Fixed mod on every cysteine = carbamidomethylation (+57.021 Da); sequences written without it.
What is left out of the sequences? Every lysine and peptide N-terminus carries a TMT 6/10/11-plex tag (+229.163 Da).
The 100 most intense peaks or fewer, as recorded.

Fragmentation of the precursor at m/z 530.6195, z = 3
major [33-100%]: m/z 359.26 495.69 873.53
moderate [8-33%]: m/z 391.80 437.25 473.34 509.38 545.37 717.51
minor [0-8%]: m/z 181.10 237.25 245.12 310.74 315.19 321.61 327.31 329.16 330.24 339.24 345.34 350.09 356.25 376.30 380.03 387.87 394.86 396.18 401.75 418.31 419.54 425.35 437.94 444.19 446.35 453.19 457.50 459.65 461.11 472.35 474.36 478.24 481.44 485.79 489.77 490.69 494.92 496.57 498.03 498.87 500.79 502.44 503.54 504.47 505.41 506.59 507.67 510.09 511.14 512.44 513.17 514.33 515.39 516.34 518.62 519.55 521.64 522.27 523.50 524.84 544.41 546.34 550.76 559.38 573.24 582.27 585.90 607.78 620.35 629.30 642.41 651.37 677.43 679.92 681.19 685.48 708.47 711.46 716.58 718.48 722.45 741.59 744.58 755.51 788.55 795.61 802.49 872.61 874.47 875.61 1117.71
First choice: SEVPCAPM(ox)PK
Confidence in the match: 99%
Calculated monoisotopic mass: 1588.8359 Da | Precursor mass error: +0.5 ppm | Bond coverage: 7 of 9 | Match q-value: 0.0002 | Protein match: Ribonucleases P/MRP protein subunit POP1 (POP1, Q99575) | Organism: Homo sapiens | Residues whose order the peaks leave open: S1-V3
Marked peaks: 376.30 y1 | 473.34 y2 | 717.51 y4 | 394.86 y5++ | 523.50 y7++ | 545.37 b3 | 642.41 b4 | 802.49 b5 | 401.75 b5++ | 873.53 b6 | 437.25 b6++ | 485.79 b7++ | 559.38 b8++ | 514.33 y7-H2O++ | 418.31 a2 | 359.26 y4++ or y1-NH3 | 474.36 y2 M+1 | 546.34 b3 M+1 | 718.48 y4 M+1 | 874.47 b6 M+1

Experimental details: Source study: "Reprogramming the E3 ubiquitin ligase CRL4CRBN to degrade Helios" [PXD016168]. The sample analysed here came from Homo sapiens. Recorded for this sample: run type: fraction series; strain: Jurkat; material: cells; health: T-cell acute lymphoblastic leukemia cell line; time: 4 hours; tmt channels: vehicle (DMSO) x3, ALV1 1 µM, ALV2 1 µM; fraction: 20. Proteins were digested with trypsin. The mass spectrometer used was Orbitrap Fusion Lumos, with CID as the fragmentation method. Fragment m/z values are accurate only to about 0.5.